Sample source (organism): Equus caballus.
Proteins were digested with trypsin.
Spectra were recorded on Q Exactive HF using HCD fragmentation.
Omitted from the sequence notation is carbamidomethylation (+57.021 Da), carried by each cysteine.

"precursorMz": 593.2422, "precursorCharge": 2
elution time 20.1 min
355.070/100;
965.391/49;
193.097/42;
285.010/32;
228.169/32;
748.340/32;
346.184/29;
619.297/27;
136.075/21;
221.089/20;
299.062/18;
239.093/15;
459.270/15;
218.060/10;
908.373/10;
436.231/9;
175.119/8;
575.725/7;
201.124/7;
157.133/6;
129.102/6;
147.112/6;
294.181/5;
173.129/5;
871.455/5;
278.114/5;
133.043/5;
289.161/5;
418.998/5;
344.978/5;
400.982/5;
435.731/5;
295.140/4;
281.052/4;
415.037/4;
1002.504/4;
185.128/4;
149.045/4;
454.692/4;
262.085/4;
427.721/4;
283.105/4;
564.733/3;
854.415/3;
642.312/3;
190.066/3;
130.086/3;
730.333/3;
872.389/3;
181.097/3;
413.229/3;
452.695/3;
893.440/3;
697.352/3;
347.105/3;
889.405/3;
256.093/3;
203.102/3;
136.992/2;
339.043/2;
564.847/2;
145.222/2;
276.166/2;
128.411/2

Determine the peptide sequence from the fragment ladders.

Precursor m/z = 593.2422, charge = 2+, neutral mass = 1184.470 Da.

Here is the y series, read from the C-terminus and starting from water plus a proton (19.018):
y1 175.119: +156.101 = R
y ion 289.161: +114.042 = a gap consistent with N, or G + G
y ion 346.184: +57.023 = G
y ion 459.270: +113.086 = L/I
y ion 619.297: +160.027 = C(+57.02)
y ion 748.340: +129.043 = E
y ion 908.373: +160.033 = C(+57.02)
y ion 965.391: +57.018 = G
From the final y ion to the full peptide (MH+): 220.09 = a gap consistent with G + Y

With a proton (1.007) as the starting point, the b ladder from the N-terminus reads:
b2 221.089: +220.082 = a gap consistent with G + Y
b3 278.114: +57.025 = G

Result: [gap 220.082]GCECLG[gap 114.042]R, incomplete where a mass is shown. Leu and Ile weigh the same, so both are written L.

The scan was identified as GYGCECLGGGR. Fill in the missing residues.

220.082 = GY (calculated 220.085)
114.042 = GG (calculated 114.043)
Total: 1184.470 Da calculated, 1184.470 Da from the precursor.

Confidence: secure, 99%
Fragment assignments:
y1 175.119
y3 289.161
y4 346.184
y5 459.270
y6 619.297
y7 748.340
y8 908.373
y8++ 454.692
y9 965.391
y10++ 564.733
b2 221.089
b3 278.114
y7-H2O 730.333
a2 193.097
GC-CO internal 190.066
GC internal 218.060
GCE internal 347.105
imm C(cam) 133.043
imm Y 136.075